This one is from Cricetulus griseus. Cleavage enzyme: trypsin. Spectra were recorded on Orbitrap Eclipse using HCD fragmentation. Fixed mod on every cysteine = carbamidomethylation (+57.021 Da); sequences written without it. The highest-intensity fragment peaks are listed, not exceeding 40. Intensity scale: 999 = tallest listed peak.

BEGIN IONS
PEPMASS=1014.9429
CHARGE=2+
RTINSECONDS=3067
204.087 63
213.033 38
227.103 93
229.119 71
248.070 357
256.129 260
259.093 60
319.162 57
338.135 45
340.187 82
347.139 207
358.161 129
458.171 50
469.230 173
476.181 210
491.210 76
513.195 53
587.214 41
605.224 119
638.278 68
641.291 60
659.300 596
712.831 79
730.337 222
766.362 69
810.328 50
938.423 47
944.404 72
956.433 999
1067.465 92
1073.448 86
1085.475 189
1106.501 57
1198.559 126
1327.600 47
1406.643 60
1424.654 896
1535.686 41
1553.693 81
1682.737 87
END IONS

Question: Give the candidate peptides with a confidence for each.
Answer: SCVEEPELEPEAPAGDGDK
Probability correct: 99%

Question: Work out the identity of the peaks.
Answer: 227.103 is int. EP; 229.119 is int. VE; 248.070 is b2; 259.093 is int. EE; 319.162 is y3; 340.187 is int. PEL; 347.139 is b3; 358.161 is int. VEE; 458.171 is b4-H2O; 469.230 is int. EPEL; 476.181 is b4; 491.210 is y5; 513.195 is int. PAGDGD; 587.214 is b5-H2O; 605.224 is b5; 641.291 is y7-H2O; 659.300 is y7; 712.831 is y14++; 730.337 is y8; 938.423 is y10-H2O; 944.404 is b8; 956.433 is y10; 1067.465 is y11-H2O; 1073.448 is b9; 1085.475 is y11; 1198.559 is y12; 1327.600 is y13; 1406.643 is y14-H2O; 1424.654 is y14; 1535.686 is y15-H2O; 1553.693 is y15; 1682.737 is y16